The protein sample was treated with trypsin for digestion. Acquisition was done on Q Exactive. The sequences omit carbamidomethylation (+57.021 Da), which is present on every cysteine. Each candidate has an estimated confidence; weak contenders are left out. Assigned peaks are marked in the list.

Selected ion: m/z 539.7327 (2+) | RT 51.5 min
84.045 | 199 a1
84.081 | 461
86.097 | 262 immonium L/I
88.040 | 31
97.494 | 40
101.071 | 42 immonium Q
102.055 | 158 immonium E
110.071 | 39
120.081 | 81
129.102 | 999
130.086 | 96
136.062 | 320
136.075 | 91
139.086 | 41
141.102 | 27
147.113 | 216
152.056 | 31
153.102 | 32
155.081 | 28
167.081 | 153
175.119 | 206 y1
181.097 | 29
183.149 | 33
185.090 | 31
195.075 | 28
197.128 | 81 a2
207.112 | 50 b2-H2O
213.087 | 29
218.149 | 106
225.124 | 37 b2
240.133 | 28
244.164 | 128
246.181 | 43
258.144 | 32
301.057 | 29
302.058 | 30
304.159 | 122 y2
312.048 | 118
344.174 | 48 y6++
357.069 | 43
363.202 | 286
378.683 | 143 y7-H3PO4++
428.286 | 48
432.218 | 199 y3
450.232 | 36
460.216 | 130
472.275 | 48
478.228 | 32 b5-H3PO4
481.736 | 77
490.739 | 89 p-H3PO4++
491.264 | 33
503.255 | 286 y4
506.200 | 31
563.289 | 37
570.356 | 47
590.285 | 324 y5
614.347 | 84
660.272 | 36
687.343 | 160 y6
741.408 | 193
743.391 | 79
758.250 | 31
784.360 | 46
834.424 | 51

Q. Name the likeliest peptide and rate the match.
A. [-17.0265]-QLS[+79.9663]PSAQER
Confidence: 0.99
Other candidates: none close